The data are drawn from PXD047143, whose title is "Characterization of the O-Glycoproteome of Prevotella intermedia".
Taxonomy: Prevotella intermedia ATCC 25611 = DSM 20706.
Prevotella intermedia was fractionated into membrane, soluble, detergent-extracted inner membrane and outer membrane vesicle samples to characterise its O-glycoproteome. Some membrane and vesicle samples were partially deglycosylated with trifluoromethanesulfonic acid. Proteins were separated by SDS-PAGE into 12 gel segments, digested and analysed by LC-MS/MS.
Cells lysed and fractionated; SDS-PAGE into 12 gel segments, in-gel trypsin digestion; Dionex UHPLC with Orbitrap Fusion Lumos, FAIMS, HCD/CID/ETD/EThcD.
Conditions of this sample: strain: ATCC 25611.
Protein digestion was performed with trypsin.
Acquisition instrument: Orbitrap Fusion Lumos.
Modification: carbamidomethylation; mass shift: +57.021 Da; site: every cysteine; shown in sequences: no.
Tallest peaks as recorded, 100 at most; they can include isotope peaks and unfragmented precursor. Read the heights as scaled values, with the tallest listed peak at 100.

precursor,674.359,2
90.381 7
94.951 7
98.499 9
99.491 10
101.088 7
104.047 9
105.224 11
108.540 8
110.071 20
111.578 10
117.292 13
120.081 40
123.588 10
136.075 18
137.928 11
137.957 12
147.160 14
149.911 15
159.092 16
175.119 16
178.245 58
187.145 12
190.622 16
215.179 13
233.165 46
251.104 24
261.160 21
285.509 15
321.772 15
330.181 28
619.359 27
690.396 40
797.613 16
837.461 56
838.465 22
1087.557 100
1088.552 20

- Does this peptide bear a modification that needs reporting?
  No modifications to list.

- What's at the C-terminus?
  Arginine [R].

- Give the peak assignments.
  175.119 y1 +R
619.359 y5
690.396 y6 +A
837.461 y7 +F
1087.557 y9 +SY
261.160 b2 +FL
330.181 b3-18
233.165 a2
251.104 int(SY)
120.081 immonium F
136.075 immonium Y
838.465 y7 13C
1088.552 y9 13C

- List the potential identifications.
  * FLSYFASLPFR [almost certain, 99%]

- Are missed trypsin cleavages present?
  No site was missed.

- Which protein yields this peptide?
  AAA family ATPase (CTI18_02505, A0A2G8I9X2), residues 524 to 534; it is shared, with other genes numbering 10.

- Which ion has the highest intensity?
  Peak at m/z 1087.557, assigned y9: the last 9 residues (SYFASLPFR), charge 1+.